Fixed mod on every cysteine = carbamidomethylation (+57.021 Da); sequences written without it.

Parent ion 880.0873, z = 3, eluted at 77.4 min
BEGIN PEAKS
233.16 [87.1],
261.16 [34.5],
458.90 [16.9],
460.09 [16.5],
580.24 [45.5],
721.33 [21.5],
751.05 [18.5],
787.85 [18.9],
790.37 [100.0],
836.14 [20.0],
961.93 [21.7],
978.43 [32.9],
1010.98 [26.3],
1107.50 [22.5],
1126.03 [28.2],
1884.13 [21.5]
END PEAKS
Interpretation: LFQTELEHYEKLEGMPLSCEGK (60%)
Neutral mass: 2637.240 Da
Marked peaks:
580.24  y5
790.37  y7
978.43  y9
261.16  b2
233.16  a2

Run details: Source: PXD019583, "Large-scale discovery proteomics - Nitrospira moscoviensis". Sample organism: Nitrospira moscoviensis. The sample: run type: fraction series; strain: M-1; genome: NZ_CP011801.1; material: cells; medium: NOB mineral salts medium with nitrite; setting: membrane bioreactor, steady state; extract: soluble protein fraction, high pH reversed-phase fractionated; fraction: high pH fraction 5. The digest was prepared with trypsin. Data were collected on Q Exactive.